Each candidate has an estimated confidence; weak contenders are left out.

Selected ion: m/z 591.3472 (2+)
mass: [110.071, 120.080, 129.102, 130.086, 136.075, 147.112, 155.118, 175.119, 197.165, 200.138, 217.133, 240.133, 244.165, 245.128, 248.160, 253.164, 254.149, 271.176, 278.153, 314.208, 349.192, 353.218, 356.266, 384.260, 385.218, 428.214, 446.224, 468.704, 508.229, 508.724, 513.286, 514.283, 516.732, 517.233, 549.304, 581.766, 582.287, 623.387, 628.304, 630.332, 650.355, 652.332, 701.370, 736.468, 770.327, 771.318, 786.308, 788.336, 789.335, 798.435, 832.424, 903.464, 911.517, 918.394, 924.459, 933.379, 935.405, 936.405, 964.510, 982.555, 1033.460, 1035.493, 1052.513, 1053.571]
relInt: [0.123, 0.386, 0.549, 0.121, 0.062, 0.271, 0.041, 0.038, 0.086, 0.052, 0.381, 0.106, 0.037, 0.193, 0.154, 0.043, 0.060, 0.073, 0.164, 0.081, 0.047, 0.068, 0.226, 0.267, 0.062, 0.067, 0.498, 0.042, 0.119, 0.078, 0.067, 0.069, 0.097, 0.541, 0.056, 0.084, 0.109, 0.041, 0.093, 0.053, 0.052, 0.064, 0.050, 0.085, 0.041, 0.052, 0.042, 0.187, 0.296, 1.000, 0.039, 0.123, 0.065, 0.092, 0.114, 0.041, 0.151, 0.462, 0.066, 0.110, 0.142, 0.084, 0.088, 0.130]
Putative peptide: KAAIPAALPSDK [99%]
Chemical formula: C53H92N14O16
Theoretical neutral mass: 1180.6816 Da
Mass error: -1.5 ppm
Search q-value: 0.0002
Protein match: Sterol 26-hydroxylase, mitochondrial (CYP27A1, Q02318)
Protein positions: 28-39
Neutral mass: 1180.680 Da
Peptide ends: one end was not made by the enzyme
Residues whose order the peaks leave open: K1-A2, P5-A7, P9-D11
Fragment ions: y1 at 147.112, y4 at 446.224, y8 at 798.435, y9 at 911.517, y10 at 982.555, b2 at 200.138, b3 at 271.176, b4 at 384.260, b7 at 623.387, b8 at 736.468, y1-H2O at 129.102, y1-NH3 at 130.086, y4-H2O at 428.214, b3-H2O at 253.164, b3-NH3 at 254.149, a4 at 356.266, int PAA at 240.133, int AAIP at 353.218

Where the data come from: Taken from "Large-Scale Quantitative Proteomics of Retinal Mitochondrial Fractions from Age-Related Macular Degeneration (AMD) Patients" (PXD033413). The sample comes from Homo sapiens. Sample details: material: retinal pigment epithelium, organelle-enriched fraction; clinical group: early AMD (Minnesota Grading System stage 2). The proteins underwent trypsin digestion. Which instrument? Orbitrap Fusion Lumos.